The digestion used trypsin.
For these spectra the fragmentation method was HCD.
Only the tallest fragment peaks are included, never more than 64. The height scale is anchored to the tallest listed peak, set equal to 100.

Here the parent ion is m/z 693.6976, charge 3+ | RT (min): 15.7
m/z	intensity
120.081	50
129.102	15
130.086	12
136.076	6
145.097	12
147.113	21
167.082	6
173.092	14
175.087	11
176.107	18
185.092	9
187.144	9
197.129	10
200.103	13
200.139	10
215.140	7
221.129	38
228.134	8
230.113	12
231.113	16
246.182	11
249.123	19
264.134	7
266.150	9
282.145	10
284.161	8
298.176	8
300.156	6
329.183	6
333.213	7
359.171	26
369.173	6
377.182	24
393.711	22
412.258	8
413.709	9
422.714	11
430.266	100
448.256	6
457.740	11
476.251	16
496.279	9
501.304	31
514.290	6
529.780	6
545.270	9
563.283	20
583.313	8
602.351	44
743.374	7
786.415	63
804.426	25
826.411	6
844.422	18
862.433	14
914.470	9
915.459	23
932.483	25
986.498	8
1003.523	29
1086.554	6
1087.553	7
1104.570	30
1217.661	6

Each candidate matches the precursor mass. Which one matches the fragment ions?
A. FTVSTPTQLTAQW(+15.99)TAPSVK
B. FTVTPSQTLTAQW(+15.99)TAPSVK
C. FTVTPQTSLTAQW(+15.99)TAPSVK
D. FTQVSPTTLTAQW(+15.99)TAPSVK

D = FTQVSPTTLTAQW(+15.99)TAPSVK. b and y ions matched to peaks: 13 for A, 13 for B, 13 for C and 16 for D.

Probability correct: 90%
Fragment assignments: y1 (147.113), y2 (246.182), y3 (333.213), y4 (430.266), y5 (501.304), y6 (602.351), y7 (804.426), y8 (932.483), y9 (1003.523), y10 (1104.570), y11 (1217.661), b2 (249.123), b3 (377.182), b4 (476.251), b5 (563.283), b8 (862.433), y1-18 (129.102), y1-17 (130.086), y4-18 (412.258), y7-18 (786.415), y7-18^2 (393.711), y8-18 (914.470), y8-17 (915.459), y8-18^2 (457.740), y9-17 (986.498), y10-18 (1086.554), y10-17 (1087.553), b2-18 (231.113), b3-18 (359.171), b5-18 (545.270), b7-18 (743.374), b8-18 (844.422), a2 (221.129), a4 (448.256), int(TA-28) (145.097), int(SP-18) (167.082), int(TA) (173.092), int(SP) (185.092), int(TL-28) (187.144), int(TL-18) (197.129), int(AQ) (200.103), int(QV-28) (200.139), int(TL) (215.140), int(QV) (228.134), int(TQ) (230.113), int(VSP-18) (266.150), int(PTT-18) (282.145), int(VSP) (284.161), int(PTT) (300.156), int(TQV) (329.183), int(PTTLT) (514.290), imm. F (120.081)